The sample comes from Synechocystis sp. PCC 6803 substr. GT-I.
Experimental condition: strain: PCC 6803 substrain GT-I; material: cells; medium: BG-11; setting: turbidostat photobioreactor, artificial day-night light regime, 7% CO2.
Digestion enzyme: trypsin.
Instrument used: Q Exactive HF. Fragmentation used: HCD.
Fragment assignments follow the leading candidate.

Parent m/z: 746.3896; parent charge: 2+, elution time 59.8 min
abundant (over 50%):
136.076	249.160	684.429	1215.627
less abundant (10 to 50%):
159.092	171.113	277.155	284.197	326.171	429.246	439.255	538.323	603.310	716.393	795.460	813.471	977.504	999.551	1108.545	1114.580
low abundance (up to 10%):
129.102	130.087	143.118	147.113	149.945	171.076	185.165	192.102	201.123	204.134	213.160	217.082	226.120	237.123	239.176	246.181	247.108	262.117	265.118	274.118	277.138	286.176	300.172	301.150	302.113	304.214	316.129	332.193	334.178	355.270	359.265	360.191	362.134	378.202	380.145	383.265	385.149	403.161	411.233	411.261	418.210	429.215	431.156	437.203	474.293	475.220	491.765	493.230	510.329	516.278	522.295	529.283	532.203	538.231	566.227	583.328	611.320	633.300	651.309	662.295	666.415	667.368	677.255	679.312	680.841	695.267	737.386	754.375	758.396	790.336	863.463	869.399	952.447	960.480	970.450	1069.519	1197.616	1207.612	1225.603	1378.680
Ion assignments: {"147.113": "y1 +K", "246.181": "y2 +V", "359.265": "y3 +L", "474.293": "y4 +D", "684.429": "y6 +PL", "813.471": "y7 +E", "999.551": "y8 +W", "1114.580": "y9 +D", "1215.627": "y10 +T", "1378.680": "y11 +Y", "277.155": "b2 +IY", "378.202": "b3 +T", "493.230": "b4 +D", "679.312": "b5 +W", "129.102": "y1-18", "130.087": "y1-17", "666.415": "y6-18", "795.460": "y7-18", "491.765": "y8-17^2", "1197.616": "y10-18", "680.841": "y11-18^2", "360.191": "b3-18", "475.220": "b4-18", "790.336": "b6-18", "249.160": "a2", "651.309": "a5", "737.386": "p-18^2", "185.165": "internal-LV-28", "213.160": "internal-LV", "217.082": "internal-TD", "237.123": "internal-YT-28", "247.108": "internal-YT-18", "265.118": "internal-YT", "274.118": "internal-DW-28", "302.113": "internal-DW", "316.129": "internal-WE", "326.171": "internal-PLD", "362.134": "internal-YTD-18", "380.145": "internal-YTD", "385.149": "internal-TDW-18", "403.161": "internal-TDW", "431.156": "internal-DWE", "439.255": "internal-PLDL", "532.203": "internal-TDWE", "538.323": "internal-PLDLV", "566.227": "internal-YTDW", "136.076": "imm Y", "159.092": "imm W"}
Assignment: IYTDWEPLDLVK (prob. 0.99)
Molecular formula: C71H106N14O21 | Calculated monoisotopic mass: 1490.7657 Da | Precursor mass error: -0.7 ppm | Bonds covered: 10 of 11 | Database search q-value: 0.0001 | Protein match: 1-deoxy-D-xylulose 5-phosphate reductoisomerase (dxr, Q55663) | Observed mass: 1490.765 Da | Order not shown by the fragments: P7-L8
Probable second peptide in the scan: GLLVMNFLSSPGAGK, charge 2, m/z 745.91; its peaks: b2 171.113, y2 204.134, b3 284.197, y4 332.193, b4 383.265, y5 429.246, y6 516.278, y7 603.310, y8 716.393, y9 863.463, y10 977.504, y11 1108.545, y12 1207.612